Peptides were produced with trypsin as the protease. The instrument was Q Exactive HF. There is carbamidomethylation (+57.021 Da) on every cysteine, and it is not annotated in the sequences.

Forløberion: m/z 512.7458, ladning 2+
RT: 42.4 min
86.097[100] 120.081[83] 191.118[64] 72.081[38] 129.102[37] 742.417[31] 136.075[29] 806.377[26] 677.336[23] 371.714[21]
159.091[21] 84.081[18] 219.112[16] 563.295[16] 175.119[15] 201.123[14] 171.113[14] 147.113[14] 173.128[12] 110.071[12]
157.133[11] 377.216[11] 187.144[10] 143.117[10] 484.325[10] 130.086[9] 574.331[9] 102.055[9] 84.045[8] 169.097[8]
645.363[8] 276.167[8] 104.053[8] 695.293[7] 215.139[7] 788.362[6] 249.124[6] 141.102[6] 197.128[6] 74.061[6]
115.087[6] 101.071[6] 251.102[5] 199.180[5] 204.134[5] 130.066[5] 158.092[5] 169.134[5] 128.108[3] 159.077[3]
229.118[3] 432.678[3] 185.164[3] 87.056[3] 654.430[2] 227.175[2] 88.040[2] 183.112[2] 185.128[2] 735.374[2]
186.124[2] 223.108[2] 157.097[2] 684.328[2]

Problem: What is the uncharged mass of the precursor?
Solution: Multiplying (m/z − 1.00728) by 2 gives a neutral mass of 1023.477 Da.

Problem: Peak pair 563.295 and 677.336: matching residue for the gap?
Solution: It works out to 114.041, which fits asparagine (N) (residue mass 114.043).

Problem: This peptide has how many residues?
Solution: Length: 8 residues.

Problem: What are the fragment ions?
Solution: 175.119 (y1 +R), 276.167 (y2 +T), 377.216 (y3 +T), 563.295 (y4 +W), 677.336 (y5 +N), 806.377 (y6 +E), 219.112 (b2 +AF), 158.092 (y1-17), 788.362 (y6-18), 191.118 (a2), 74.061 (imm(T)), 84.045 (imm(E-18)), 87.056 (imm(N)), 102.055 (imm(E)), 120.081 (imm(F)), 159.091 (imm(W))

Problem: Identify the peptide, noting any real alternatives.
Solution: AFENWTTR
Confidence in the match: 0.99

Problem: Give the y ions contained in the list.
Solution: y1, y2, y3, y4, y5 and y6.

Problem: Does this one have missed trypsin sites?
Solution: No, none.

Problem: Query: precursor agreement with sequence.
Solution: Error in ppm: -0.3 (calculated m/z 512.7460).